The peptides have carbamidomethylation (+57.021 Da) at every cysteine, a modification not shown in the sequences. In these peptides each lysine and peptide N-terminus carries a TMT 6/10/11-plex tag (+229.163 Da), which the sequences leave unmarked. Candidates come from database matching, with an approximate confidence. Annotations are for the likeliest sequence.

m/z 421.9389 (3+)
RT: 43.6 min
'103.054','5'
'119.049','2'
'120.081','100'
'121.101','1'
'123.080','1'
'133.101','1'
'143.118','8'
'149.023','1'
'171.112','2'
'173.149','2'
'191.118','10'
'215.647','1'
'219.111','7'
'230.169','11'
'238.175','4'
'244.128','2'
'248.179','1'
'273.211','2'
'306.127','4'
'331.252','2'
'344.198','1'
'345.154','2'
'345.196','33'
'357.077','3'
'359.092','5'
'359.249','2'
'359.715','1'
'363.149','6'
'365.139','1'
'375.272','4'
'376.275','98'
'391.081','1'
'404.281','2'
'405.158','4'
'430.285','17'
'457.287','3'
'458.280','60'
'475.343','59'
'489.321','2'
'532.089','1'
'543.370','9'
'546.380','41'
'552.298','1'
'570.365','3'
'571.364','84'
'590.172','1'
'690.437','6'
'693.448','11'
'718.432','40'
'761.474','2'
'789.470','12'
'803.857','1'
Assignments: 120.08: imm(F); 143.12: int. AV-CO; 171.11: int. AV; 191.12: int. FA-CO; 219.11: int. FA; 230.17: intact tag; 238.18: y2 2+; 345.20: b1; 359.25: y1-NH3; 376.28: y1; 430.29: a2; 458.28: b2; 475.34: y2; 543.37: a3; 546.38: y3; 571.36: b3; 690.44: a4; 693.45: y4; 718.43: b4; 761.47: a5; 789.47: b5
Top hit: DIIFAVK
Reliability: very high
Runners-up: n/a
Mods: only the fixed ones
Molecular formula: C55[13C]8H104N10[15N]2O14
Error: -4.4 ppm
Bonds covered: 6 of 6
From protein: Pyruvate dehydrogenase E1 component subunit beta, mitochondrial (Pdhb, Q9D051)
Protein positions: 348-354
Neutral mass: 1262.795 Da

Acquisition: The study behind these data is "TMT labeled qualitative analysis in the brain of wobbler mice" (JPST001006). organism=Mus musculus. Conditions of this sample: material: brain; tmt mix: wobbler and wild type; fraction: 5. The proteins had been digested by trypsin. Acquisition instrument: Q Exactive.